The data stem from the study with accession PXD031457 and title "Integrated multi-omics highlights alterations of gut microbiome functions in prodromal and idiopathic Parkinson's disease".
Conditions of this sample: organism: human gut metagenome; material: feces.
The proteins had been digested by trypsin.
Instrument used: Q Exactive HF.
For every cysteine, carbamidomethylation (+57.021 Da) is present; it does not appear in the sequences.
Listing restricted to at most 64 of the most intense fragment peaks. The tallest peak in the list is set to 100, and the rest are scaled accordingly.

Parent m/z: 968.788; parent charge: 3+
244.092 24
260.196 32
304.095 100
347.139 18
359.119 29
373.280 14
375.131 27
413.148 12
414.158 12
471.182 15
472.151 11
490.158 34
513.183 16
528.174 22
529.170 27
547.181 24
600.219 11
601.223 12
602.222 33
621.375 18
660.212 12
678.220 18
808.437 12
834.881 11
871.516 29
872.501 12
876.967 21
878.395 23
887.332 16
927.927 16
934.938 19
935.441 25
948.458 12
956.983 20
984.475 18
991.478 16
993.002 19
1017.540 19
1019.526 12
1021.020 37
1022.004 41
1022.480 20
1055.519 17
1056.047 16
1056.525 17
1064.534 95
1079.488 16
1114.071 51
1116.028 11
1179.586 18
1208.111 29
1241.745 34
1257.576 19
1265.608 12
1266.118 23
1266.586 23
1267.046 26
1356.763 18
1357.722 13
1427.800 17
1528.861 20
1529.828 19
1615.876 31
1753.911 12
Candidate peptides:
1) MGDADGMVSGACHSTADTLRPCLQILK (almost certain)
Monoisotopic mass: 2903.3398 Da
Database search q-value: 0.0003
Stretches of unproven order: M1-D3, G10-A11, T18-R20, P21-Q24, L26-K27
Ion assignments: {"y2": 260.196, "y3": 373.280, "y7": 871.516, "y10": 1241.745, "y10 2+": 621.375, "y11": 1356.763, "y12": 1427.800, "y13": 1528.861, "y14": 1615.876, "y14 2+": 808.437, "y15 2+": 876.967, "y16 2+": 956.983, "y18 2+": 1021.020, "y19 2+": 1064.534, "y20 2+": 1114.071, "y21 2+": 1179.586, "y22 2+": 1208.111, "y23 2+": 1265.608, "b3": 304.095, "b4": 375.131, "b5": 490.158, "b6": 547.181, "b7": 678.220, "y19-H2O 2+": 1055.519, "b5-H2O": 472.151, "b6-H2O": 529.170, "b7-H2O": 660.212, "a4": 347.139, "GDA internal": 244.092, "GDAD internal": 359.119, "y23 2+ isotope": 1266.118}